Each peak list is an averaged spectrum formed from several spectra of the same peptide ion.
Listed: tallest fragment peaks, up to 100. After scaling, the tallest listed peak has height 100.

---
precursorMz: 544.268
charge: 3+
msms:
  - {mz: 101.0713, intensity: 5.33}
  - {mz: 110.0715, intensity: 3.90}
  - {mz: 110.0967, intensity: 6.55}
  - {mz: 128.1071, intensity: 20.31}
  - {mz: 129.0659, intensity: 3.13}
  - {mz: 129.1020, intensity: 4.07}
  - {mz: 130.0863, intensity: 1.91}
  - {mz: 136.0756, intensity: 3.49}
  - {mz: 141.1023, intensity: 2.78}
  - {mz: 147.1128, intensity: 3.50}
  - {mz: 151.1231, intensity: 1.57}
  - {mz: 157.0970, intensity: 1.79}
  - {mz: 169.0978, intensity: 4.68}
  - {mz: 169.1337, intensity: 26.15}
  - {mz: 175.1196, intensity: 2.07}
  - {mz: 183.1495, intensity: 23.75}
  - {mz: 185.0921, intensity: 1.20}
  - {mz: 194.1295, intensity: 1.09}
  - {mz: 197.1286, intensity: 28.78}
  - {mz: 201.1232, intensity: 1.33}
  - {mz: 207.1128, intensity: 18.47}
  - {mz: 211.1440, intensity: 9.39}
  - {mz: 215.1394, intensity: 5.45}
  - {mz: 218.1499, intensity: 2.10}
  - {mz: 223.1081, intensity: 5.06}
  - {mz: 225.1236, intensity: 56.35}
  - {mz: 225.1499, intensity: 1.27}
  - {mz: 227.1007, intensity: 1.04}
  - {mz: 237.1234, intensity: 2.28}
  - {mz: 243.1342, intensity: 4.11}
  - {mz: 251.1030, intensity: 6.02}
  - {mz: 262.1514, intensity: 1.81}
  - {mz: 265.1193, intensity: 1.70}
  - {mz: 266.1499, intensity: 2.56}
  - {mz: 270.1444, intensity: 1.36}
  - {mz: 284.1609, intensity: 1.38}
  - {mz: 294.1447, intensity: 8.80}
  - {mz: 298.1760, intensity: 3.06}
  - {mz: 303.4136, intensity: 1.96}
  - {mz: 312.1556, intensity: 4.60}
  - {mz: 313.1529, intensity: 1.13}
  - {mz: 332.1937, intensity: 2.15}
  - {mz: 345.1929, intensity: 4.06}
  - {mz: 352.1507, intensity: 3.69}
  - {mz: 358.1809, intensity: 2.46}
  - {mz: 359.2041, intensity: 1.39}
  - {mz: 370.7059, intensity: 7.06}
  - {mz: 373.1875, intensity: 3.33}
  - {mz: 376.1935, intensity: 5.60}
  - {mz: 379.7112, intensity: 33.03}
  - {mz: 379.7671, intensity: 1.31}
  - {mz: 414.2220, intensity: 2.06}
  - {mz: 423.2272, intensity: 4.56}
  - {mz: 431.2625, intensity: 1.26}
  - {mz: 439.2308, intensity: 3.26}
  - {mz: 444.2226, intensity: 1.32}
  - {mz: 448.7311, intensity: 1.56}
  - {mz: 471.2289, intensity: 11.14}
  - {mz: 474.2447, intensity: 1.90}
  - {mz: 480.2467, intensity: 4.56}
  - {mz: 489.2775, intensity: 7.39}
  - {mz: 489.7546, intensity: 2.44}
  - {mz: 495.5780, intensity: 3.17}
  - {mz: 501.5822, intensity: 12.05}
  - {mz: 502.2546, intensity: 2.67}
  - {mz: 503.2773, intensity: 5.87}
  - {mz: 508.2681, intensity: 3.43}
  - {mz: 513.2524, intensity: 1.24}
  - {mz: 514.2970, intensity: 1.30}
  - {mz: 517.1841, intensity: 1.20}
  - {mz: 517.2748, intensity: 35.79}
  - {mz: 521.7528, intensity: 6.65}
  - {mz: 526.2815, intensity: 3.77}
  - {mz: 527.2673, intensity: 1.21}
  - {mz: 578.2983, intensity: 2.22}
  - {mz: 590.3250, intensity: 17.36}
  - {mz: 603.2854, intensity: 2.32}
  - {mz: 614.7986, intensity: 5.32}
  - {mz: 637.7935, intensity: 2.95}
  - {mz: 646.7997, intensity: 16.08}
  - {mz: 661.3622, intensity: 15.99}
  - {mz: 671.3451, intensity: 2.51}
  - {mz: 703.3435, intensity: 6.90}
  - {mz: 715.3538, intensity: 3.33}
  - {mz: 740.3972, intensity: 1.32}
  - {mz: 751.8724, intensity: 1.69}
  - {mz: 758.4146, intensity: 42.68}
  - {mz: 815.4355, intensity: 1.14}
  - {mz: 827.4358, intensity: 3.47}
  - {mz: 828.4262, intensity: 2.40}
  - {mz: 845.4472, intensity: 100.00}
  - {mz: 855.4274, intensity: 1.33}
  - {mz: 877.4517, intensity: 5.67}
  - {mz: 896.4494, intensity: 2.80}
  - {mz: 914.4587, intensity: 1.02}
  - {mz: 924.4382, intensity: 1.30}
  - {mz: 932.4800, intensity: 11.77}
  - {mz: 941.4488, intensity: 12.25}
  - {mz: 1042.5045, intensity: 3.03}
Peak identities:
101.0713 → a2
110.0715 → immonium H
129.0659 → b2
129.1020 → y1-H2O
130.0863 → y1-NH3
136.0756 → immonium Y
147.1128 → y1
201.1232 → y2-NH3
218.1499 → y2
332.1937 → y3
358.1809 → y6^2+
431.2625 → y4
439.2308 → y8-CH4SO^2+
471.2289 → y8^2+
489.7546 → y9-CH4SO^2+
501.5822 → y13^3+
514.2970 → y5-CH4SO
521.7528 → y9^2+
578.2983 → y5
603.2854 → y10^2+
614.7986 → y11-CH4SO^2+
637.7935 → y11-H2O^2+
646.7997 → y11^2+
671.3451 → y12-CH4SO^2+
703.3435 → y12^2+
715.3538 → y6
751.8724 → y13^2+
877.4517 → y8-CH4SO
941.4488 → y8
1042.5045 → y9
Plausible peptides:
#1 GAPLSYTPEHM[+15.9949]VNAK [90%]
Mods: oxidation on M11
Formula: C71H111N19O23S
Calculated mass: 1629.7821 Da
Share of listed intensity explained: 18%
Cleavages seen: 12 of 14
Order taken from the database: G1-A2, P8-E9

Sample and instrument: organism=Escherichia coli. The fragmentation method was HCD.